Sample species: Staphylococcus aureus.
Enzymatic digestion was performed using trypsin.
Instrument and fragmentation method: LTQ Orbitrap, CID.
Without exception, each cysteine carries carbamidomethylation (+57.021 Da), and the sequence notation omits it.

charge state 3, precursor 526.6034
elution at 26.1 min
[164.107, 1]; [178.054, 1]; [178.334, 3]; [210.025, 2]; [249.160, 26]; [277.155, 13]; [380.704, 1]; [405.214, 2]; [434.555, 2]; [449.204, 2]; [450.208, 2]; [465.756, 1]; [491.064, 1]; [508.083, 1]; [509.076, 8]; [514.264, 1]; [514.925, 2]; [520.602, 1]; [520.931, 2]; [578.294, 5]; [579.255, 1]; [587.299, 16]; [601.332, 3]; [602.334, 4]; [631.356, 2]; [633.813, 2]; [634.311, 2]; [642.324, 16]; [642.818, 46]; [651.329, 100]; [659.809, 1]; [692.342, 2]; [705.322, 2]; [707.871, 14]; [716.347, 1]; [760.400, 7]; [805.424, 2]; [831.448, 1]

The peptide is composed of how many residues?
13 amino acid residues.

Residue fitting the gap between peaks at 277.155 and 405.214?
The gap comes to 128.059. The residue that fits is glutamine (Q), residue mass 128.059.

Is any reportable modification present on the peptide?
No reportable modification.

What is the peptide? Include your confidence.
YLQENGIESHFIK
P(correct): 99%

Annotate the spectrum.
631.356 y5+ | 760.400 y6+ | 380.704 y6++ | 465.756 y8++ | 587.299 y10++ | 651.329 y11++ | 434.555 y11+++ | 707.871 y12++ | 277.155 b2+ | 405.214 b3+ | 705.322 b6+ | 659.809 b11++ | 716.347 b12++ | 514.264 y9-NH3++ | 578.294 y10-H2O++ | 642.324 y11-H2O++ | 642.818 y11-NH3++ | 249.160 a2+ | 520.602 parent-H2O+++ | 520.931 parent-NH3+++